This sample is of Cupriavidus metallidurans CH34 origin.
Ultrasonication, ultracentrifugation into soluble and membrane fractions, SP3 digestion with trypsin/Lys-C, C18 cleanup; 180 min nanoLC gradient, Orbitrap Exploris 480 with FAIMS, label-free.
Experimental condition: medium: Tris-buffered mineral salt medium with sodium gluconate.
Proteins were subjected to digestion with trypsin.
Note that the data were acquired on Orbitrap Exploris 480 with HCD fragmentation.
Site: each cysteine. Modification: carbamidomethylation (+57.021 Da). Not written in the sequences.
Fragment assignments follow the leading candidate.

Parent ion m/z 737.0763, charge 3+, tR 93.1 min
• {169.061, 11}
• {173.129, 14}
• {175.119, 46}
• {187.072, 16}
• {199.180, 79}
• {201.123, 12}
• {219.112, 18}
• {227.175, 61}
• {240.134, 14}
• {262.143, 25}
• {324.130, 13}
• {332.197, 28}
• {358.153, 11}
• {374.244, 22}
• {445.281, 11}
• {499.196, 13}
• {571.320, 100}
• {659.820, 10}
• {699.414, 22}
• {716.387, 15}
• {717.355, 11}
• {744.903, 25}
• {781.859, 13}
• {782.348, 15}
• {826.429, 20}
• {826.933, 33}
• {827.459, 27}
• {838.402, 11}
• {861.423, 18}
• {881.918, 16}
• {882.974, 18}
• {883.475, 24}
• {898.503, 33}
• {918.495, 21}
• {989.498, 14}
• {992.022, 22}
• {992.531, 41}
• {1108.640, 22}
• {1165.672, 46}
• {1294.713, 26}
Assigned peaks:
ion	m/z
y1	175.12
y5	571.32
y6	699.41
y8	898.50
y10	1108.64
y11	1165.67
y12	1294.71
y13 2+	716.39
y14 2+	744.90
y15 2+	826.43
y16 2+	882.97
y17 2+	918.50
y18 2+	992.02
b2	227.18
b3	374.24
b4	445.28
a2	199.18
int(EG-H2O)	169.06
int(EG)	187.07
int(FA)	219.11
int(GHE)	324.13
int(LFA)	332.20
int(YGH)	358.15
y15 2+ 13C	826.93
y16 2+ 13C	883.48
y18 2+ 13C	992.53
Candidate: ILFALYGHEGPIAQKPLADR
Assignment confidence: 0.99
Calculated mass: 2208.2055 Da; Precursor mass error: +0.7 ppm; Matched intensity: 79%; From protein: Transcriptional regulator (Rmet_3937, Q1LGC1); Protein positions: 38-57; Taxon: Cupriavidus metallidurans; Order taken from the database: P11-I12, A13-Q14, P16-D19